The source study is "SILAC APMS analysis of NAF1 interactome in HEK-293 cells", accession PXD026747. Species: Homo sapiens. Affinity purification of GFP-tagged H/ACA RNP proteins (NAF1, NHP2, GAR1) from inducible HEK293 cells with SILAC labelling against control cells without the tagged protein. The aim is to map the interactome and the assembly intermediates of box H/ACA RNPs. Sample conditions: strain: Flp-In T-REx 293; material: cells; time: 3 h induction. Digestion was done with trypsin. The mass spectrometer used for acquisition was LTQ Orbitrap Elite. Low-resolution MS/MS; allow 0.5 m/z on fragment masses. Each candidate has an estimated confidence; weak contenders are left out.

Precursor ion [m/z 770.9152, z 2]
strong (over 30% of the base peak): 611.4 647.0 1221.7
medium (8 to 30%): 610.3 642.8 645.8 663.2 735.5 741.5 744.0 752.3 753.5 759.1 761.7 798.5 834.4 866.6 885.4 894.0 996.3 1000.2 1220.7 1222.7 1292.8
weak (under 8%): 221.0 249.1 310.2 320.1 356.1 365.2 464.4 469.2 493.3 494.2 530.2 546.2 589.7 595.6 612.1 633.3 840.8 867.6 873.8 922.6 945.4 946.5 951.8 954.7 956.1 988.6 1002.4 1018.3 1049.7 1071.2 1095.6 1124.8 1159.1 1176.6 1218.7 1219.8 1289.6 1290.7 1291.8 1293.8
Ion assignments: 365.2 y3 | 464.4 y4 | 753.5 y7 | 866.6 y8 | 1124.8 y10 | 1221.7 y11 | 611.4 y11^2 | 1292.8 y12 | 647.0 y12^2 | 249.1 b2 | 320.1 b3 | 546.2 b5 | 946.5 b9 | 1176.6 b11 | 1289.6 b12 | 735.5 y7-18 | 867.6 y8 13C | 1222.7 y11 13C | 1293.8 y12 13C
Candidate: TFAPEEISAMVLTK(+4), probability 99%
Molecular formula: C69H109[2H]4N15O22S | Precursor error: +0.1 ppm | Share of listed intensity explained: 53% | Bond coverage: 10 of 13 | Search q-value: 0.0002 | Protein match: Endoplasmic reticulum chaperone BiP (HSPA5, P11021) | Organism: Homo sapiens | Measured neutral mass: 1539.816 Da